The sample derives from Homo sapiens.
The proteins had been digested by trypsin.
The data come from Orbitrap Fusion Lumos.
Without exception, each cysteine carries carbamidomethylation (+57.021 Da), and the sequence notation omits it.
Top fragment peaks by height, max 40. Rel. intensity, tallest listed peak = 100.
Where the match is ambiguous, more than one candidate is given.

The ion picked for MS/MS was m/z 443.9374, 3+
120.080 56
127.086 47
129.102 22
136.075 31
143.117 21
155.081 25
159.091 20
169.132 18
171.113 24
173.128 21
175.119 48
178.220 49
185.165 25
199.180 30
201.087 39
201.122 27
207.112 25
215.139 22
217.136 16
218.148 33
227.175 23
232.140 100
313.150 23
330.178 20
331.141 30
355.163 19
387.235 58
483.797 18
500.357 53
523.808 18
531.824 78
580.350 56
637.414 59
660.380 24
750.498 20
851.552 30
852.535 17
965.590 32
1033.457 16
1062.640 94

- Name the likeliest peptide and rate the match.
  LGPPNTLHLLVR
Match confidence: confident
Other possibilities: none close

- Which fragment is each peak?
  1062.640	y9
531.824	y9++
637.414	y5
387.235	y10+++
580.350	y10++
500.357	y4
175.119	y1
965.590	y8
851.552	y7
171.113	b2
313.150	internal PNT
143.117	a2
750.498	y6